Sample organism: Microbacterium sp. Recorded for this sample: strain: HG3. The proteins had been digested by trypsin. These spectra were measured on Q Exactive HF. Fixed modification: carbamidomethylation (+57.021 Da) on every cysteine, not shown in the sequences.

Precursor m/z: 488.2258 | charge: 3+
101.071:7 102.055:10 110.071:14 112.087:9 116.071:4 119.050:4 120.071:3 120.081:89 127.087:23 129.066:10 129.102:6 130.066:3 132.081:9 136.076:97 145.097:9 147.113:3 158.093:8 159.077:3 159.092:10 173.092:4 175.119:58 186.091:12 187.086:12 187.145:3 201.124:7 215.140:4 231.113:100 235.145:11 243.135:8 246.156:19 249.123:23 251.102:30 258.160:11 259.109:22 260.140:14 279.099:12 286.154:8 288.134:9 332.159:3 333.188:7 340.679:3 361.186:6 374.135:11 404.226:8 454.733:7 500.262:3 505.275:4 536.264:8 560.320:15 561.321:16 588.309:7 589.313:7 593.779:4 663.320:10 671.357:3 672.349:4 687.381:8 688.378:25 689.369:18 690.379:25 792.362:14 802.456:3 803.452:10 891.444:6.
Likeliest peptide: EFDYVEYRGER 0.99
Modifications: none; Calculated mass: 1461.6525 Da; Backbone bonds with an ion: 6 of 10; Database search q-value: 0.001; Order not fixed by the main ion series: E1-F2, V5-E6, Y7-R8, G9-E10
Peak assignments:
101.071:7(?) 102.055:10(a1) 110.071:14(?) 112.087:9(imm(R-NH3)) 116.071:4(?) 119.050:4(?) 120.071:3(?) 120.081:89(imm(F)) 127.087:23(?) 129.066:10(?) 129.102:6(?) 130.066:3(?) 132.081:9(?) 136.076:97(imm(Y)) 145.097:9(?) 147.113:3(?) 158.093:8(y1-NH3) 159.077:3(?) 159.092:10(?) 173.092:4(?) 175.119:58(y1) 186.091:12(?) 187.086:12(?) 187.145:3(?) 201.124:7(?) 215.140:4(?) 231.113:100(?) 235.145:11(?) 243.135:8(?) 246.156:19(?) 249.123:23(a2) 251.102:30(int. DY-CO) 258.160:11(?) 259.109:22(b2-H2O) 260.140:14(?) 279.099:12(int. DY) 286.154:8(y2-H2O) 288.134:9(?) 332.159:3(?) 333.188:7(?) 340.679:3(y5²⁺) 361.186:6(y3) 374.135:11(b3-H2O) 404.226:8(?) 454.733:7(y7²⁺) 500.262:3(y4-NH3) 505.275:4(?) 536.264:8(y8²⁺) 560.320:15(?) 561.321:16(?) 588.309:7(?) 589.313:7(?) 593.779:4(y9²⁺) 663.320:10(y5-NH3) 671.357:3(?) 672.349:4(?) 687.381:8(?) 688.378:25(?) 689.369:18(?) 690.379:25(?) 792.362:14(y6-NH3) 802.456:3(?) 803.452:10(?) 891.444:6(?).